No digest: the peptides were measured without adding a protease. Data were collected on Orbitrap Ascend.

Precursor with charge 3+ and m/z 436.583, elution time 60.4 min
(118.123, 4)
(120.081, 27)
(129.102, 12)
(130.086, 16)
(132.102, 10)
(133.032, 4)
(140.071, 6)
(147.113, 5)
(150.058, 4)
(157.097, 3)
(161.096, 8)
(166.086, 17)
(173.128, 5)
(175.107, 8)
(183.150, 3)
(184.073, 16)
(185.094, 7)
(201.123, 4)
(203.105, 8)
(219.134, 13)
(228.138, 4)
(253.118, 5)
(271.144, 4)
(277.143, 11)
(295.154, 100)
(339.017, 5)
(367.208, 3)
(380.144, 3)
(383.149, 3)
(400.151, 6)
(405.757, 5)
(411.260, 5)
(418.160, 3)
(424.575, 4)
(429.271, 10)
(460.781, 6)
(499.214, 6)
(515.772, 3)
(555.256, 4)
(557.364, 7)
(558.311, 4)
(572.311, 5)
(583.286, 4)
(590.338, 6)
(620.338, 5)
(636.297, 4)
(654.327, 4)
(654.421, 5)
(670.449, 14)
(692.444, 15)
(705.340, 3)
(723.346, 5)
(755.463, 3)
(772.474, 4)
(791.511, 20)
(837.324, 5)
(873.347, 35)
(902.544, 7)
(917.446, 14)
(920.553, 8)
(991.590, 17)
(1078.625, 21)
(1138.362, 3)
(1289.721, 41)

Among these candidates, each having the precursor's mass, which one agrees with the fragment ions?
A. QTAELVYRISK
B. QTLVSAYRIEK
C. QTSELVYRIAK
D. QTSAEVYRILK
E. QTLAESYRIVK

Chosen: D (QTSAEVYRILK). Matched fragment ions of the b and y series: 3 for A, 3 for B, 4 for C, 8 for D and 3 for E.

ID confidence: 99%
Identified fragments: 1078.625 y9 | 791.511 y6 | 991.590 y8 | 130.086 y1-NH3 | 692.444 y5 | 917.446 b8-H2O | 129.102 y1-H2O | 920.553 y7 | 902.544 y7-H2O | 499.214 b5-H2O | 460.781 y7++ | 590.338 y10++ | 147.113 y1 | 572.311 b10-H2O++ | 515.772 b9-H2O++